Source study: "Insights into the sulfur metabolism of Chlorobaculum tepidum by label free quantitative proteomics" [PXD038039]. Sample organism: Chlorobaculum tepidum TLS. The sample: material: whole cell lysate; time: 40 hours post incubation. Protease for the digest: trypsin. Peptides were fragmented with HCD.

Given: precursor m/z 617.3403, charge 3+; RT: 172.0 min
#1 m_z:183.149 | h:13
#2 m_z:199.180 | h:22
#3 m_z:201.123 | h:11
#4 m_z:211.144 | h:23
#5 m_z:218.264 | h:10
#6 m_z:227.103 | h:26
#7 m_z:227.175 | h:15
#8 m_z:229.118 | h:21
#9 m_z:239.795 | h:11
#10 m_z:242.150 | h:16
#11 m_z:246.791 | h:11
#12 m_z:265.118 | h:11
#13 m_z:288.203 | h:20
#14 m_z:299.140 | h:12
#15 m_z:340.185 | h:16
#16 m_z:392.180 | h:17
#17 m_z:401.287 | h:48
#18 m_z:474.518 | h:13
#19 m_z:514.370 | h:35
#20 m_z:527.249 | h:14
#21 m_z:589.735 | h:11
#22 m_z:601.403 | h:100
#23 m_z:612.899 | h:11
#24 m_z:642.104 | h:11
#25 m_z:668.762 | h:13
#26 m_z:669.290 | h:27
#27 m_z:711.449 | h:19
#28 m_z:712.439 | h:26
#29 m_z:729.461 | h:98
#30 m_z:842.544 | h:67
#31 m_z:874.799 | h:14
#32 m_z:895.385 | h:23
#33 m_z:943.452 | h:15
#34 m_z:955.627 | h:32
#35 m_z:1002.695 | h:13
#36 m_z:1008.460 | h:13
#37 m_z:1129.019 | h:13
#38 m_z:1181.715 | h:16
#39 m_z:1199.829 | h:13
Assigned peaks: int(LL-CO) (199.180), a2 (201.123), int(PE) (227.103), int(LL) (227.175), b2 (229.118), int(LQ) (242.150), y2 (288.203), int(PEL) (340.185), b3 (392.180), y3 (401.287), y4 (514.370), y5 (601.403), b5 (669.290), y6-H2O (711.449), y6-NH3 (712.439), y6 (729.461), y7 (842.544), b7 (895.385), y8 (955.627), b8 (1008.460), y10 (1181.715)
Best match: LDYYNPELLQSIIIR 99%
Elemental formula: C86H136N20O25; Bonds covered: 10 of 14; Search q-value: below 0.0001; From protein: Holliday junction branch migration complex subunit RuvB (ruvB, Q8KC00); Residues: 179-193; Organism: Chlorobaculum tepidum; Measured neutral mass: 1848.999 Da